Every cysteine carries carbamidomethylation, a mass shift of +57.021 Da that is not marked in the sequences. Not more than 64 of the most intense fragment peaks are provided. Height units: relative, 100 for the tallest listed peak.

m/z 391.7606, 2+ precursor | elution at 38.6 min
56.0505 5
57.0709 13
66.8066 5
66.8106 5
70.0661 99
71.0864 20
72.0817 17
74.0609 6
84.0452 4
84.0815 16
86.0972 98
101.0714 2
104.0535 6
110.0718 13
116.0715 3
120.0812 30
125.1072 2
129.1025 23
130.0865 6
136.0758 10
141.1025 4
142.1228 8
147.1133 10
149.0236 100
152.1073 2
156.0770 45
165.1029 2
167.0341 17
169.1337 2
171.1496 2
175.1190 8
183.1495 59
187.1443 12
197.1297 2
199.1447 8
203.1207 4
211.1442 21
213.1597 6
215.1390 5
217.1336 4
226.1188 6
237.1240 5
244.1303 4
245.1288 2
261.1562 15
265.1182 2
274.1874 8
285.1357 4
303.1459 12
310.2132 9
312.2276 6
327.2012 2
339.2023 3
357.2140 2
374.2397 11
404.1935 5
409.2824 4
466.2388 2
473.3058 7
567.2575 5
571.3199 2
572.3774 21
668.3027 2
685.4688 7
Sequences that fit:
* PIVVLNK, probability 99%
Modifications: none; Theoretical neutral mass: 781.5062 Da; Mass error: +0.6 ppm; Explained intensity: 53%; Bonds covered: 6 of 6; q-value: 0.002; Protein match: Large ribosomal subunit assembly factor BipA (bipA, A1B997); Position in protein: 121-127; Taxon: Paracoccus denitrificans; Observed mass: 781.507 Da; Stretches of unproven order: none
Matched peaks: imm P (70.0661), imm V (72.0817), imm K-NH3 (84.0815), imm L/I (86.0972), y1-H2O (129.1025), y1-NH3 (130.0865), y1 (147.1133), int. VV-CO (171.1496), a2 (183.1495), int. VV (199.1447), b2 (211.1442), int. IV (213.1597), y2-NH3 (244.1303), y2 (261.1562), b3 (310.2132), int. IVV (312.2276), int. VLN (327.2012), y3-NH3 (357.2140), y3 (374.2397), b4 (409.2824), y4 (473.3058), y5 (572.3774), y6 (685.4688)

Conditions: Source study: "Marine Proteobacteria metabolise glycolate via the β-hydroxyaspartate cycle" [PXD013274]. Species sampled: Paracoccus denitrificans PD1222. Enzyme used for proteolysis: trypsin. Acquired on Q Exactive.